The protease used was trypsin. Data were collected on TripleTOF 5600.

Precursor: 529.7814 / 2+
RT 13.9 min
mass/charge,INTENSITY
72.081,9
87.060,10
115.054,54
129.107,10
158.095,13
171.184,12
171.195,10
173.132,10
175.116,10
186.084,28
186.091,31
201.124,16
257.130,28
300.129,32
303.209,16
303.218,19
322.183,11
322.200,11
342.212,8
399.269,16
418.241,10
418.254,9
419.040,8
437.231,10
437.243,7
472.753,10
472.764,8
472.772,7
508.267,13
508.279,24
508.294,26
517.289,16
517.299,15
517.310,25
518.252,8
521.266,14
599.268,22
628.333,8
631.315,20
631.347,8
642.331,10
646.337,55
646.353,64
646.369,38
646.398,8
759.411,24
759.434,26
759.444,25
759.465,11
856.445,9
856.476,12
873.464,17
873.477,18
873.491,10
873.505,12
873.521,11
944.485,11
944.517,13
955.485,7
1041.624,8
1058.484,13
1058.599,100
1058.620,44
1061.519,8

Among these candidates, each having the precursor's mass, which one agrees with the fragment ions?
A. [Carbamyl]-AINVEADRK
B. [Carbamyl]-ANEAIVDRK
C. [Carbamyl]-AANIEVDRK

C, that is, [Carbamyl]-AANIEVDRK. Matched b and y ions stand at 4 for A, 5 for B and 11 for C.

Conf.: 85%
Fragment ions: 72.081 [Imm-V], 158.095 [a2], 186.084 [b2], 300.129 [b3], 303.218 [y2], 418.241 [y3], 437.243 [y7++], 472.764 [y8++], 517.310 [y4], 521.266 [precursor-NH3++], 628.333 [y5-H2O], 646.353 [y5], 759.434 [y6], 856.445 [y7-NH3], 873.477 [y7], 944.517 [y8]